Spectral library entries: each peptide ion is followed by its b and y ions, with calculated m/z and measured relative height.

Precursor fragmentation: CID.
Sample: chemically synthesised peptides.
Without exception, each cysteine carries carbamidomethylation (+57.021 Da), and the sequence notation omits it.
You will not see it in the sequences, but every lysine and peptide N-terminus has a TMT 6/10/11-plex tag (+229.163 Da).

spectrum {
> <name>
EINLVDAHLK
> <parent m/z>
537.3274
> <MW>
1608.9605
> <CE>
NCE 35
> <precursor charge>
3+
| Ion m/z | intensity | ion |
| ---: | ---: | ---: |
| 313.713 | 370 | y3++ |
| 349.232 | 440 | y4++ |
| 359.213 | 50 | b1 |
| 376.276 | 739 | y1 |
| 406.745 | 110 | y5++ |
| 456.279 | 40 | y6++ |
| 472.297 | 30 | b2 |
| 489.360 | 999 | y2 |
| 512.821 | 20 | y7++ |
| 561.311 | 569 | b8++ |
| 569.843 | 10 | y8++ |
| 586.340 | 160 | b3 |
| 617.853 | 270 | b9++ |
| 626.419 | 320 | y3 |
| 697.456 | 60 | y4 |
| 699.424 | 320 | b4 |
| 798.492 | 120 | b5 |
| 812.483 | 150 | y5 |
| 913.519 | 420 | b6 |
| 984.556 | 350 | b7 |
}

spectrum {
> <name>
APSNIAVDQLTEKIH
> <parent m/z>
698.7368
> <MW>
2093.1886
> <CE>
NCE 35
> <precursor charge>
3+
| Ion m/z | intensity | ion |
| ---: | ---: | ---: |
| 269.161 | 53 | y2 |
| 301.207 | 80 | b1 |
| 313.713 | 53 | y3++ |
| 378.234 | 27 | y4++ |
| 398.260 | 13 | b2 |
| 428.758 | 133 | y5++ |
| 485.292 | 53 | b3 |
| 549.329 | 93 | y7++ |
| 599.335 | 493 | b4 |
| 606.843 | 107 | y8++ |
| 626.419 | 200 | y3 |
| 656.377 | 120 | y9++ |
| 712.419 | 253 | b5 |
| 755.461 | 226 | y4 |
| 783.456 | 506 | b6 |
| 848.975 | 13 | y13++ |
| 856.509 | 493 | y5 |
| 882.525 | 280 | b7 |
| 897.502 | 173 | y14++ |
| 913.525 | 906 | b13++ |
| 969.593 | 999 | y6 |
| 997.552 | 360 | b8 |
| 1097.652 | 53 | y7 |
| 1125.610 | 120 | b9 |
| 1212.679 | 93 | y8 |
| 1238.694 | 80 | b10 |
| 1311.747 | 27 | y9 |
| 1382.784 | 13 | y10 |
| 1468.785 | 13 | b12 |
}

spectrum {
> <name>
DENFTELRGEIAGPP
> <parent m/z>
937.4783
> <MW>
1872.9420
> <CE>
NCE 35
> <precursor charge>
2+
| Ion m/z | intensity | ion |
| ---: | ---: | ---: |
| 345.197 | 240 | b1 |
| 454.266 | 10 | y5 |
| 455.261 | 10 | y9++ |
| 474.240 | 150 | b2 |
| 570.306 | 20 | y11++ |
| 588.283 | 140 | b3 |
| 617.817 | 100 | b8++ |
| 640.330 | 30 | y7 |
| 643.841 | 10 | y12++ |
| 646.328 | 60 | b9++ |
| 700.862 | 20 | y13++ |
| 710.849 | 559 | b10++ |
| 735.351 | 170 | b4 |
| 765.383 | 50 | y14++ |
| 767.391 | 290 | b11++ |
| 796.431 | 110 | y8 |
| 802.910 | 619 | b12++ |
| 831.420 | 929 | b13++ |
| 836.399 | 150 | b5 |
| 879.947 | 999 | b14++ |
| 909.515 | 639 | y9 |
| 965.441 | 430 | b6 |
| 1038.558 | 80 | y10 |
| 1078.525 | 90 | b7 |
| 1139.605 | 190 | y11 |
| 1234.627 | 90 | b8 |
| 1286.674 | 150 | y12 |
| 1291.648 | 30 | b9 |
| 1400.717 | 220 | y13 |
| 1420.691 | 70 | b10 |
| 1529.759 | 180 | y14 |
| 1533.775 | 50 | b11 |
| 1604.812 | 90 | b12 |
| 1661.833 | 200 | b13 |
}

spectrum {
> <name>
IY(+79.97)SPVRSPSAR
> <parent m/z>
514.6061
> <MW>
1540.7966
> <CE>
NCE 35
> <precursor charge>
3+
| Ion m/z | intensity | ion |
| ---: | ---: | ---: |
| 167.098 | 20 | y3++ |
| 175.119 | 350 | y1 |
| 215.624 | 90 | y4++ |
| 246.156 | 50 | y2 |
| 259.140 | 20 | y5++ |
| 333.188 | 90 | y3 |
| 343.254 | 140 | b1 |
| 386.725 | 150 | y7++ |
| 430.241 | 869 | y4 |
| 478.767 | 140 | y9++ |
| 517.273 | 90 | y5 |
| 556.789 | 300 | b7++ |
| 586.284 | 90 | b2 |
| 600.282 | 400 | y10++ |
| 605.315 | 90 | b8++ |
| 648.831 | 400 | b9++ |
| 673.374 | 999 | y6 |
| 684.350 | 929 | b10++ |
| 770.369 | 60 | b4 |
| 772.442 | 10 | y7 |
| 869.437 | 569 | b5 |
| 956.527 | 10 | y9 |
| 1025.538 | 10 | b6 |
| 1199.557 | 10 | y10 |
}

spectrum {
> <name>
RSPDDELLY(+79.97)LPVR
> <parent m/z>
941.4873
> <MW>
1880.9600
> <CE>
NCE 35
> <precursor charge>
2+
| Ion m/z | intensity | ion |
| ---: | ---: | ---: |
| 371.240 | 100 | y3 |
| 386.271 | 120 | b1 |
| 465.230 | 20 | b6++ |
| 473.303 | 170 | b2 |
| 477.265 | 30 | y7++ |
| 484.324 | 140 | y4 |
| 521.772 | 10 | b7++ |
| 541.786 | 20 | y8++ |
| 570.356 | 80 | b3 |
| 578.314 | 20 | b8++ |
| 599.299 | 60 | y9++ |
| 656.813 | 40 | y10++ |
| 685.383 | 559 | b4 |
| 699.829 | 120 | b9++ |
| 705.339 | 210 | y11++ |
| 727.354 | 140 | y5 |
| 748.855 | 60 | y12++ |
| 756.371 | 110 | b10++ |
| 800.410 | 999 | b5 |
| 804.897 | 60 | b11++ |
| 840.438 | 200 | y6 |
| 854.431 | 170 | b12++ |
| 929.453 | 210 | b6 |
| 953.522 | 100 | y7 |
| 1042.537 | 50 | b7 |
| 1082.565 | 300 | y8 |
| 1155.621 | 210 | b8 |
| 1197.592 | 410 | y9 |
| 1312.618 | 80 | y10 |
| 1398.650 | 170 | b9 |
| 1409.671 | 120 | y11 |
| 1496.703 | 110 | y12 |
| 1511.734 | 180 | b10 |
| 1608.787 | 10 | b11 |
| 1707.856 | 140 | b12 |
}

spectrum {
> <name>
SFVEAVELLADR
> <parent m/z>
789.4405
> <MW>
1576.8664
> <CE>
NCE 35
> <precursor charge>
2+
| Ion m/z | intensity | ion |
| ---: | ---: | ---: |
| 290.146 | 30 | y2 |
| 317.202 | 230 | b1 |
| 361.183 | 50 | y3 |
| 464.271 | 410 | b2 |
| 474.267 | 70 | y4 |
| 563.339 | 390 | b3 |
| 587.351 | 679 | y5 |
| 692.382 | 829 | b4 |
| 716.394 | 200 | y6 |
| 763.419 | 739 | b5 |
| 815.462 | 180 | y7 |
| 862.487 | 539 | b6 |
| 886.499 | 679 | y8 |
| 991.530 | 999 | b7 |
| 1015.542 | 579 | y9 |
| 1104.614 | 500 | b8 |
| 1114.610 | 400 | y10 |
| 1217.698 | 240 | b9 |
| 1261.679 | 370 | y11 |
| 1288.735 | 90 | b10 |
| 1403.762 | 529 | b11 |
}

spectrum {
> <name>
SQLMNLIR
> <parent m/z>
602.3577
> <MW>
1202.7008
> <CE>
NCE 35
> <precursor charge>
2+
| Ion m/z | intensity | ion |
| ---: | ---: | ---: |
| 175.119 | 250 | y1 |
| 288.203 | 88 | y2 |
| 317.202 | 176 | b1 |
| 401.287 | 103 | y3 |
| 444.260 | 29 | y7++ |
| 445.261 | 338 | b2 |
| 515.330 | 235 | y4 |
| 558.345 | 852 | b3 |
| 646.370 | 235 | y5 |
| 689.385 | 411 | b4 |
| 759.455 | 294 | y6 |
| 803.428 | 808 | b5 |
| 887.513 | 309 | y7 |
| 916.512 | 999 | b6 |
| 1029.596 | 720 | b7 |
}

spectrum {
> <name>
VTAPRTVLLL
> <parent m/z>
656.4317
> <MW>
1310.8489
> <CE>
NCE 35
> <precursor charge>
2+
| Ion m/z | intensity | ion |
| ---: | ---: | ---: |
| 245.186 | 40 | y2 |
| 329.239 | 200 | b1 |
| 377.742 | 100 | b5++ |
| 406.274 | 40 | y7++ |
| 428.266 | 60 | b6++ |
| 430.286 | 100 | b2 |
| 441.792 | 20 | y8++ |
| 457.338 | 20 | y4 |
| 477.800 | 110 | b7++ |
| 501.323 | 190 | b3 |
| 534.342 | 390 | b8++ |
| 590.884 | 999 | b9++ |
| 598.376 | 20 | b4 |
| 714.487 | 10 | y6 |
| 754.477 | 20 | b5 |
| 811.540 | 180 | y7 |
| 882.577 | 130 | y8 |
| 954.593 | 30 | b7 |
| 983.625 | 599 | y9 |
| 1067.677 | 90 | b8 |
| 1180.761 | 20 | b9 |
}

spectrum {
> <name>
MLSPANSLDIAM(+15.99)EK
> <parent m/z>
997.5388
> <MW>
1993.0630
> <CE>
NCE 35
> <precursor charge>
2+
| Ion m/z | intensity | ion |
| ---: | ---: | ---: |
| 361.211 | 363 | b1 |
| 376.276 | 409 | y1 |
| 474.295 | 500 | b2 |
| 505.318 | 182 | y2 |
| 561.327 | 999 | b3 |
| 652.354 | 91 | y3 |
| 717.379 | 91 | y11++ |
| 723.391 | 182 | y4 |
| 729.417 | 182 | b5 |
| 836.475 | 590 | y5 |
| 843.460 | 272 | b6 |
| 930.492 | 272 | b7 |
| 951.502 | 227 | y6 |
| 1043.576 | 136 | b8 |
| 1064.586 | 91 | y7 |
| 1151.618 | 136 | y8 |
| 1158.603 | 954 | b9 |
| 1265.661 | 91 | y9 |
| 1271.687 | 227 | b10 |
| 1342.724 | 182 | b11 |
| 1433.751 | 545 | y11 |
| 1520.783 | 227 | y12 |
| 1618.802 | 136 | b13 |
| 1633.867 | 91 | y13 |
}

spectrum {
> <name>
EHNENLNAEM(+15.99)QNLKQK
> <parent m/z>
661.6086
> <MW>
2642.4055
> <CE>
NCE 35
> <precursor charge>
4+
| Ion m/z | intensity | ion |
| ---: | ---: | ---: |
| 248.639 | 90 | b2++ |
| 287.869 | 10 | y3+++ |
| 305.661 | 130 | b3++ |
| 359.213 | 50 | b1 |
| 363.578 | 40 | y5+++ |
| 370.182 | 210 | b4++ |
| 376.276 | 260 | y1 |
| 406.264 | 20 | y6+++ |
| 427.204 | 639 | b5++ |
| 431.300 | 290 | y3++ |
| 455.276 | 70 | y7+++ |
| 483.746 | 470 | b6++ |
| 487.842 | 170 | y4++ |
| 496.272 | 150 | b2 |
| 498.290 | 70 | y8+++ |
| 504.334 | 210 | y2 |
| 521.969 | 90 | y9+++ |
| 540.767 | 340 | b7++ |
| 544.863 | 300 | y5++ |
| 559.983 | 120 | y10+++ |
| 576.286 | 500 | b8++ |
| 597.678 | 110 | y11+++ |
| 608.893 | 280 | y6++ |
| 610.315 | 100 | b3 |
| 635.692 | 110 | y12+++ |
| 640.807 | 609 | b9++ |
| 678.707 | 40 | y13+++ |
| 682.410 | 360 | y7++ |
| 714.325 | 320 | b10++ |
| 716.721 | 70 | y14+++ |
| 739.357 | 60 | b4 |
| 746.932 | 420 | y8++ |
| 756.720 | 120 | b15+++ |
| 762.407 | 30 | y15+++ |
| 778.354 | 60 | b11++ |
| 782.450 | 430 | y9++ |
| 835.376 | 70 | b12++ |
| 839.472 | 999 | y10++ |
| 853.400 | 70 | b5 |
| 891.918 | 90 | b13++ |
| 896.014 | 200 | y11++ |
| 953.035 | 170 | y12++ |
| 966.484 | 80 | b6 |
| 1017.556 | 30 | y13++ |
| 1080.527 | 30 | b7 |
| 1134.576 | 10 | b15++ |
| 1151.564 | 20 | b8 |
| 1280.607 | 20 | b9 |
}

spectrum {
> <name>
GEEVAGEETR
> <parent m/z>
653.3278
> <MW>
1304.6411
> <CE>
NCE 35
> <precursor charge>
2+
| Ion m/z | intensity | ion |
| ---: | ---: | ---: |
| 276.167 | 639 | y2 |
| 287.192 | 20 | b1 |
| 296.140 | 10 | y5++ |
| 331.659 | 30 | y6++ |
| 381.193 | 280 | y7++ |
| 405.209 | 180 | y3 |
| 416.234 | 200 | b2 |
| 510.236 | 30 | y9++ |
| 534.252 | 190 | y4 |
| 545.277 | 539 | b3 |
| 591.273 | 330 | y5 |
| 662.310 | 160 | y6 |
| 715.382 | 370 | b5 |
| 761.379 | 270 | y7 |
| 772.404 | 180 | b6 |
| 890.421 | 120 | y8 |
| 901.446 | 639 | b7 |
| 1019.464 | 40 | y9 |
| 1030.489 | 999 | b8 |
| 1131.537 | 100 | b9 |
}

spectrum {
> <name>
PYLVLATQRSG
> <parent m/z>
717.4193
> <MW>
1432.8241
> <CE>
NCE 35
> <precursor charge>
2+
| Ion m/z | intensity | ion |
| ---: | ---: | ---: |
| 319.172 | 23 | y3 |
| 416.238 | 34 | y8++ |
| 447.231 | 69 | y4 |
| 490.286 | 321 | b2 |
| 548.279 | 161 | y5 |
| 554.311 | 11 | y10++ |
| 603.370 | 655 | b3 |
| 619.316 | 287 | y6 |
| 636.387 | 999 | b9++ |
| 679.903 | 287 | b10++ |
| 702.439 | 896 | b4 |
| 732.400 | 390 | y7 |
| 815.523 | 586 | b5 |
| 831.468 | 494 | y8 |
| 886.560 | 517 | b6 |
| 944.552 | 356 | y9 |
| 987.608 | 195 | b7 |
| 1107.616 | 138 | y10 |
| 1115.666 | 57 | b8 |
}

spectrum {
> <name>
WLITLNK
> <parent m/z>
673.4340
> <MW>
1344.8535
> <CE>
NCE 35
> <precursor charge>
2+
| Ion m/z | intensity | ion |
| ---: | ---: | ---: |
| 376.276 | 430 | y1 |
| 416.250 | 669 | b1 |
| 490.319 | 430 | y2 |
| 529.334 | 809 | b2 |
| 603.403 | 420 | y3 |
| 642.418 | 849 | b3 |
| 704.450 | 999 | y4 |
| 743.465 | 350 | b4 |
| 817.534 | 869 | y5 |
| 856.549 | 170 | b5 |
| 930.619 | 849 | y6 |
| 970.592 | 130 | b6 |
}

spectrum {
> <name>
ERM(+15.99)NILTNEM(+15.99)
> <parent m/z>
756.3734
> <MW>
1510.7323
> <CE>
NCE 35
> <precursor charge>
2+
| Ion m/z | intensity | ion |
| ---: | ---: | ---: |
| 295.096 | 53 | y2 |
| 359.213 | 105 | b1 |
| 409.139 | 79 | y3 |
| 445.242 | 53 | b5++ |
| 501.784 | 105 | b6++ |
| 510.186 | 237 | y4 |
| 515.314 | 53 | b2 |
| 552.308 | 184 | b7++ |
| 577.271 | 131 | y9++ |
| 609.329 | 342 | b8++ |
| 623.271 | 131 | y5 |
| 662.349 | 53 | b3 |
| 673.850 | 999 | b9++ |
| 736.355 | 53 | y6 |
| 776.392 | 53 | b4 |
| 889.476 | 237 | b5 |
| 1002.560 | 421 | b6 |
| 1103.608 | 184 | b7 |
| 1153.534 | 131 | y9 |
| 1217.651 | 79 | b8 |
| 1346.694 | 79 | b9 |
}